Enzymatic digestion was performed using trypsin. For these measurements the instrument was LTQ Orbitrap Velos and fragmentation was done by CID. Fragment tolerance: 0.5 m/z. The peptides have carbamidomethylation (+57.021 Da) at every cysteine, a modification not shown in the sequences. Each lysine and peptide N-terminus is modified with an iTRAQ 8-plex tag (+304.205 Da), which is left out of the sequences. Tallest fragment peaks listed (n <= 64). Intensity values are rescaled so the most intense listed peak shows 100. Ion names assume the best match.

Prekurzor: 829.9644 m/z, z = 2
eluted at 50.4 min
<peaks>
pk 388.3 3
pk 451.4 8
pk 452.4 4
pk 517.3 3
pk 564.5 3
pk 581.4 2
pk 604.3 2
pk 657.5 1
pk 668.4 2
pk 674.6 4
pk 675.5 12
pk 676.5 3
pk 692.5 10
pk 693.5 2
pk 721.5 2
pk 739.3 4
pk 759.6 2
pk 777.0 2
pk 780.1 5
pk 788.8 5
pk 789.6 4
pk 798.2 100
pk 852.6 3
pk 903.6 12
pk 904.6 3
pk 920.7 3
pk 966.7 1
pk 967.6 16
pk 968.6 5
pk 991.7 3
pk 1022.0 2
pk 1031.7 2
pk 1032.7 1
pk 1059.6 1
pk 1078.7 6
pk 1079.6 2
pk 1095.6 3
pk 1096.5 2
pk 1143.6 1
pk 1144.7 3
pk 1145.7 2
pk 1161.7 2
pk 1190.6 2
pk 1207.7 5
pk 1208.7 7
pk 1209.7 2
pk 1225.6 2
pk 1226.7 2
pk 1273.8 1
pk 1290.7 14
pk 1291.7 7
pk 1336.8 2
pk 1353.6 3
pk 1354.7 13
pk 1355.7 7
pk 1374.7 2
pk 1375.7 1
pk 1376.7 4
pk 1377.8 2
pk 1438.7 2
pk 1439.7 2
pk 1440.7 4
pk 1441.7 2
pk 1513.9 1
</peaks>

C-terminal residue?
K (lysine).

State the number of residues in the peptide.
9 residues in total.

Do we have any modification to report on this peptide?
Yes. Modification(s): oxidation on M1.

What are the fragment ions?
b6 at 967.6, y3-NH3 at 675.5, y5-NH3 at 903.6, y3 at 692.5, y1 at 451.4, b8 at 1208.7, y7 at 1078.7, b6 isotope at 968.6, y8 at 1207.7, b4 at 739.3, y5-NH3 isotope at 904.6, b7 at 1095.6, y2 at 564.5, y5 at 920.7, b5 at 852.6, y3-NH3 isotope at 676.5, y6 at 991.7, b8 isotope at 1209.7, b2 at 581.4, y3 isotope at 693.5, b4-H2O at 721.5, b3 at 668.4, y7 isotope at 1079.6, b7 isotope at 1096.5

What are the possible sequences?
M(ox)ESALDQLK
Estimated confidence: almost certain

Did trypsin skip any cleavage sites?
Count: 0.

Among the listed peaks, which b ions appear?
b2, b3, b4, b5, b6, b7 and b8.